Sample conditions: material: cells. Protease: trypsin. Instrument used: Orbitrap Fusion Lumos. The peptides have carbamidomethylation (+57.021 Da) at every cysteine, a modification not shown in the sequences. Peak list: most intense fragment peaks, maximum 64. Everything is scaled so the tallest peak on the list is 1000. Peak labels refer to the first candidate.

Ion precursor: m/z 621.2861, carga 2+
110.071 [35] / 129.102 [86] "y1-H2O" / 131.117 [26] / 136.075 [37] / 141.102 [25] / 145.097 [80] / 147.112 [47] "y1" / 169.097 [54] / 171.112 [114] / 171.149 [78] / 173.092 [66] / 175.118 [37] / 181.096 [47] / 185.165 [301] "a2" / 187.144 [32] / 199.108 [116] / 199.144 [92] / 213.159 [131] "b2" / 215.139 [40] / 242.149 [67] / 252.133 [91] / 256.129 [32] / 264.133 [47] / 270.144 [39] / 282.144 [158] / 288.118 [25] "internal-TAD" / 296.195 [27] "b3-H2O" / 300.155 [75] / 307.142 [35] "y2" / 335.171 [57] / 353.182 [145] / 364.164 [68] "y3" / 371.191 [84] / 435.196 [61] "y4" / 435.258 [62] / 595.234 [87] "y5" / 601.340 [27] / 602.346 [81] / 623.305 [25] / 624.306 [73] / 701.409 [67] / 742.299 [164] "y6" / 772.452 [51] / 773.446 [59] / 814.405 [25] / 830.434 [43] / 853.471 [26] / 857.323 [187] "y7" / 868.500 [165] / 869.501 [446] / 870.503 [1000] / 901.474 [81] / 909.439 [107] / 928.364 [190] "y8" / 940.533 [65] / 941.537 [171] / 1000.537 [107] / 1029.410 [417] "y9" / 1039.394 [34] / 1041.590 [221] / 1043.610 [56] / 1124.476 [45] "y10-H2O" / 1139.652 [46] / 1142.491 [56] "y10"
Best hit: VLTADFCAGCK (99%)
Formula: C52H84N14O17S2
Mass error: -0.3 ppm
Intensity explained: 29%
Bond coverage: 10 of 10